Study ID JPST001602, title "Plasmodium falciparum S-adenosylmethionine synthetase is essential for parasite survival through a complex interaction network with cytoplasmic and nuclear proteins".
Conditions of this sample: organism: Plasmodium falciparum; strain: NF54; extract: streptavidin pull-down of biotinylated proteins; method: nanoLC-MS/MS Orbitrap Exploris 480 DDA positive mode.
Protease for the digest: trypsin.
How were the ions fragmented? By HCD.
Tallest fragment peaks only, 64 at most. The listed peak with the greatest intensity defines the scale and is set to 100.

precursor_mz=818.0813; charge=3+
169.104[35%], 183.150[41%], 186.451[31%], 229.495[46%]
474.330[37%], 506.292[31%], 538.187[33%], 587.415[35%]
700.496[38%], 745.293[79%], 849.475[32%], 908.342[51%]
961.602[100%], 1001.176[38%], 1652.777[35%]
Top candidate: NDHTNYYQNNNIFNLLTLIK
Confidence in the match: 0.90
Lower-ranked matches: none found
Chemical formula: C110H166N30O34; Theoretical neutral mass: 2451.2183 Da; Mass error: +1.5 ppm; Explained intensity: 51%; Cleavages seen: 6 of 19; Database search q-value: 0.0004
Identified fragments:
ion	m/z
y4	474.330
y5	587.415
y6	700.496
b6	745.293
b7	908.342
y8	961.602